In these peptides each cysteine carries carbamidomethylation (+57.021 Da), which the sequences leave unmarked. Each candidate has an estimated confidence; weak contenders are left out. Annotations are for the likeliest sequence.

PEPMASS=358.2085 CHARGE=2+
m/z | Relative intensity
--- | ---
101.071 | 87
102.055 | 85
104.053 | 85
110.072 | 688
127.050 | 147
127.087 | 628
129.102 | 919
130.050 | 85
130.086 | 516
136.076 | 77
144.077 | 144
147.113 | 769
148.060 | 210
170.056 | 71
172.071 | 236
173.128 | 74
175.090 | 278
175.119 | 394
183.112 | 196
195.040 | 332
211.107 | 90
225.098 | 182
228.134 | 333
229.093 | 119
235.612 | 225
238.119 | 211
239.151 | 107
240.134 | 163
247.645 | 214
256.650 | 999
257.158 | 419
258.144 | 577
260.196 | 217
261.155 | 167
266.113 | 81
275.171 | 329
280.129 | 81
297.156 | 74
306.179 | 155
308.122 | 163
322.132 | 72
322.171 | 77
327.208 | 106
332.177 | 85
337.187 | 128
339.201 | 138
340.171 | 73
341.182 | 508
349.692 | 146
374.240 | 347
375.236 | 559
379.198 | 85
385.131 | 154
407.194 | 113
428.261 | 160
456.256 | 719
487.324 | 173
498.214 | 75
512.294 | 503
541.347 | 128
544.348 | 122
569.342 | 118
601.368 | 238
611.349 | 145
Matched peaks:
y1 +K 147.113
y2 +Q 275.171
y3 +V 374.240
y4 +L 487.324
y5 +G 544.348
y6 +G 601.368
b2 +NG 172.071
b3 +G 229.093
y1-H2O 129.102
y1-NH3 130.086
y2-NH3 258.144
a2 144.077
prec-NH3(2+) 349.692
internal GGL 228.134
imm Q 101.071
Putative peptide: NGGLVQK [0.99]
Modified residues: none
Chemical formula: C30H54N10O10
Explained intensity: 32%
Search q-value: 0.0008
Source protein: Proteoglycan 4 isoform X1 (LOC106584136, A0A1S3PA95)
Location: 632-638
Taxon: Salmo salar
Neutral mass: 714.402 Da
Residues whose order the peaks leave open: none

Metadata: The sample comes from Salmo salar. Digested with trypsin. Fragment spectra were generated by HCD and measured on Q Exactive.